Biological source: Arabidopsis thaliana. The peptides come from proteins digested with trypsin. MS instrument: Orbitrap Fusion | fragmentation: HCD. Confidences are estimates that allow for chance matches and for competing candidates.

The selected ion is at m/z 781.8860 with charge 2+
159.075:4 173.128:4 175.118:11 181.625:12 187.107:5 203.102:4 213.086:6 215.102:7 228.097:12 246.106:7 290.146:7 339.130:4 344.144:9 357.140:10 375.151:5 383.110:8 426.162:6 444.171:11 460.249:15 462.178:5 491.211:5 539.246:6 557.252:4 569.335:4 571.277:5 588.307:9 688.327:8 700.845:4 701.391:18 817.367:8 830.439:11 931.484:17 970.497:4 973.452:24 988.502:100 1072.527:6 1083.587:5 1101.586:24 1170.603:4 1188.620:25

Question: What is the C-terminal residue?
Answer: Arginine (R)

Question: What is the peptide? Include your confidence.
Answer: SGTESLGTELQGIDR
ID confidence: 0.99

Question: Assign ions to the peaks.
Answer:
m/z 175.118: y1
m/z 290.146: y2
m/z 460.249: y4
m/z 588.307: y5
m/z 701.391: y6
m/z 830.439: y7
m/z 931.484: y8
m/z 988.502: y9
m/z 1101.586: y10
m/z 1188.620: y11
m/z 246.106: b3
m/z 375.151: b4
m/z 462.178: b5
m/z 571.277: y5-NH3
m/z 970.497: y9-H2O
m/z 1083.587: y10-H2O
m/z 1170.603: y11-H2O
m/z 700.845: y13-H2O^2
m/z 228.097: b3-H2O
m/z 357.140: b4-H2O
m/z 444.171: b5-H2O
m/z 557.252: b6-H2O
m/z 159.075: GT internal

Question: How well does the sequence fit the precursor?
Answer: Theory gives m/z 781.8865; the error is then -0.6 ppm.

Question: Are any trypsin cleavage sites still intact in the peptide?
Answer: No missed sites.

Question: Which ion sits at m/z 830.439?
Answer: m/z 830.439 is assigned as y7, that is, the last 7 residues (ELQGIDR), charge 1+.